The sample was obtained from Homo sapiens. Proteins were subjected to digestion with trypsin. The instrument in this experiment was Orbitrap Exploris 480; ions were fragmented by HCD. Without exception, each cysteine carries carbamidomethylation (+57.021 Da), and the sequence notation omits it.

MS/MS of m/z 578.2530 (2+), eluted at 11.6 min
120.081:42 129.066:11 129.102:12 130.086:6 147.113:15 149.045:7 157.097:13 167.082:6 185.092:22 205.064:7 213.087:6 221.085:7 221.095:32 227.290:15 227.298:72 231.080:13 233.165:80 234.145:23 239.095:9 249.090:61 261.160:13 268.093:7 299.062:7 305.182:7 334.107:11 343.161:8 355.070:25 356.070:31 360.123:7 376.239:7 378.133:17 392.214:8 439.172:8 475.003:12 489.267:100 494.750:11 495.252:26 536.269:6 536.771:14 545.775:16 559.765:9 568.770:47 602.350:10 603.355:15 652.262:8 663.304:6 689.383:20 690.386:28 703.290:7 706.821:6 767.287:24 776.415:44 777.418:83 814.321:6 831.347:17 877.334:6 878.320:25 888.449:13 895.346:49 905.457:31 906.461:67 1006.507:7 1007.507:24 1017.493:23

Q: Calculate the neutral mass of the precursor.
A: Multiplying (m/z − 1.00728) by 2 gives a neutral mass of 1154.491 Da.

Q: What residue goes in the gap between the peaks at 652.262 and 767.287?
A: A residue mass of 115.027, that of aspartate (D), matches the observed gap of 115.025.

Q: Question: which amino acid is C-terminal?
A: That is lysine (K).

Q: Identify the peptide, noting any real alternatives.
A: FIQDDNM[Oxidation]EK - 0.99

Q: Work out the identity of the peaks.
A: {"120.081": "F immonium", "129.102": "y_1-H2O", "130.086": "y_1-NH3", "147.113": "y_1", "233.165": "a_2", "261.160": "b_2", "439.172": "y_7-H2O++", "652.262": "y_5", "703.290": "y_6-CH4SO", "767.287": "y_6", "831.347": "y_7-CH4SO", "877.334": "y_7-H2O", "878.320": "y_7-NH3", "895.346": "y_7"}
Another precursor seems to contribute: M[Oxidation]TESSLPSASK [z=2] - y_2 234.145, b_2 249.090, y_3 305.182, b_3 378.133, y_4 392.214, y_5 489.267, y_6 602.350, y_7 689.383, y_8 776.415, y_9 905.457, y_10 1006.507